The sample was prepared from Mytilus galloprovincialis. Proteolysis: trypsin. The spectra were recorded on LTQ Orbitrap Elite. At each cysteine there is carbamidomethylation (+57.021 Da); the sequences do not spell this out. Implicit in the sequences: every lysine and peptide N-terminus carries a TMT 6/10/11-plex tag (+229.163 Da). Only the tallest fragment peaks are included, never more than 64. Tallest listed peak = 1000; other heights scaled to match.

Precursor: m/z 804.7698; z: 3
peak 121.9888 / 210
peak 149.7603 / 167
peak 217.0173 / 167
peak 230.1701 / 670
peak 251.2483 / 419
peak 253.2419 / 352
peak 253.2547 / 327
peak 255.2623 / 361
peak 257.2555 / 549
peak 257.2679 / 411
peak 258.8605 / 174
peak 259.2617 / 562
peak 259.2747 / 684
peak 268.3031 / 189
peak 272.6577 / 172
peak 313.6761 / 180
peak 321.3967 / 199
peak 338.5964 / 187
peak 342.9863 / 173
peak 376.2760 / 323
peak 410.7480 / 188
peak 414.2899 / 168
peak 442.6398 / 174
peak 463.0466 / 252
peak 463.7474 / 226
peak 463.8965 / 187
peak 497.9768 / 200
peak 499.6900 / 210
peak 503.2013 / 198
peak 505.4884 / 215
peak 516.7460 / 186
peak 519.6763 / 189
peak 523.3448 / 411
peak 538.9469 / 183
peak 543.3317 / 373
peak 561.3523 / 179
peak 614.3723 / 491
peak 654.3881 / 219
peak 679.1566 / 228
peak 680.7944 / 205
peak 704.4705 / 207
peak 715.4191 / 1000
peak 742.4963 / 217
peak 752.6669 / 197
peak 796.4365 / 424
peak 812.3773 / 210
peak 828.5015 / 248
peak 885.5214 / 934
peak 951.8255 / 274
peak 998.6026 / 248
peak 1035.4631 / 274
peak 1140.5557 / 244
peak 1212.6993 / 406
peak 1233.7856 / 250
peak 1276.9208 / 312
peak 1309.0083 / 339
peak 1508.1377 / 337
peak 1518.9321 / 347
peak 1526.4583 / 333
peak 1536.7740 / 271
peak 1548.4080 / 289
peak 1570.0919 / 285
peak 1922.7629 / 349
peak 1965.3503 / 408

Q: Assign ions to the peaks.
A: 230.1701 (cleaved tag), 376.2760 (y(1)), 414.2899 (b(2)), 523.3448 (y(2)), 543.3317 (b(3)), 614.3723 (b(4)), 715.4191 (b(5)), 796.4365 (y(5)), 828.5015 (b(6)), 885.5214 (b(7)), 998.6026 (b(8)), 1212.6993 (b(10))

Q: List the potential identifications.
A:
* AIEATLGLVDLMCGSEFK [secure]